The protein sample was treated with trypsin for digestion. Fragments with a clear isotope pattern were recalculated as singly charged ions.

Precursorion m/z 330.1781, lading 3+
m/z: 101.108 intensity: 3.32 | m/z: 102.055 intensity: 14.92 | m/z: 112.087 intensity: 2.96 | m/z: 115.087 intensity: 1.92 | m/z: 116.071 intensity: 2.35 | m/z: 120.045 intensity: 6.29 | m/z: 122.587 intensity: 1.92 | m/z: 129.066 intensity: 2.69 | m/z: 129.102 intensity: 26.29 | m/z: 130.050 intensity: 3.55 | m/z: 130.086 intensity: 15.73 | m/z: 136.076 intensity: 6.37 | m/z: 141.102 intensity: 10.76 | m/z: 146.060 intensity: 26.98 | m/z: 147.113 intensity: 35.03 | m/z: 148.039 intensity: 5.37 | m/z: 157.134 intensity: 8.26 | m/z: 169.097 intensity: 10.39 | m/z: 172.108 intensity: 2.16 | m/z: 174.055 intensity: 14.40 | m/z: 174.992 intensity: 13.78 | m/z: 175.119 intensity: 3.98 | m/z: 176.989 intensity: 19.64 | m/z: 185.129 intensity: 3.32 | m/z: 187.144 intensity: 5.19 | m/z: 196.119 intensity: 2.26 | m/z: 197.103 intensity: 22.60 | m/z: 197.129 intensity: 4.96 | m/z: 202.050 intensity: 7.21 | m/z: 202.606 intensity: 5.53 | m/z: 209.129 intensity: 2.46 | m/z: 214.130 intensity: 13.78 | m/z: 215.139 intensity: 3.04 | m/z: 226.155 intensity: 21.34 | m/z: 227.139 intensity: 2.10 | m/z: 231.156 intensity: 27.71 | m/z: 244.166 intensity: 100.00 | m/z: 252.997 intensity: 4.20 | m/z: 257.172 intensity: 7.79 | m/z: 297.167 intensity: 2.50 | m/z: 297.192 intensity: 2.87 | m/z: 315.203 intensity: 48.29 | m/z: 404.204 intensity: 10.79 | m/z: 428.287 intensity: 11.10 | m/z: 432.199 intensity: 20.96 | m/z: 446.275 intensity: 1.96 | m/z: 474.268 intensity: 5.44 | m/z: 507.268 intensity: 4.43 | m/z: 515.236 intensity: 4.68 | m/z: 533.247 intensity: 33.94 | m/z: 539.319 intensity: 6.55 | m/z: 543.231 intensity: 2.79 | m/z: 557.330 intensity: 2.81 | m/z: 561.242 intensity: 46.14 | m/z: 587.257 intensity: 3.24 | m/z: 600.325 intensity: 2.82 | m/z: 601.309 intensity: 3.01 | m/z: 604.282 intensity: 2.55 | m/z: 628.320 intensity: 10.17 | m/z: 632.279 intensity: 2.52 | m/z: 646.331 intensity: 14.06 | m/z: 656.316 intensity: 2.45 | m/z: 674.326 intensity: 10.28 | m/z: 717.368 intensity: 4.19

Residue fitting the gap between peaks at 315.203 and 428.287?
The match is leucine or isoleucine (L/I): gap 113.084, residue mass 113.084.

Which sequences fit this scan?
1. GRW(+31.99)ELAPK | 90%

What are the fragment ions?
101.108 is imm(K); 102.055 is imm(E); 112.087 is imm(R-17); 122.587 is y(2)^2+; 129.102 is y(1)-18; 130.086 is y(1)-17; 141.102 is int. AP-28; 147.113 is y(1); 157.134 is int. LA-28; 169.097 is int. AP; 185.129 is int. LA; 196.119 is b(2)-18; 197.103 is b(2)-17; 214.130 is b(2); 226.155 is y(2)-18; 227.139 is y(2)-17; 244.166 is y(2); 297.192 is y(3)-18; 315.203 is y(3); 404.204 is a(3); 428.287 is y(4); 432.199 is b(3); 533.247 is a(4); 539.319 is y(5)-18; 543.231 is b(4)-18; 557.330 is y(5); 561.242 is b(4); 646.331 is a(5); 656.316 is b(5)-18; 674.326 is b(5)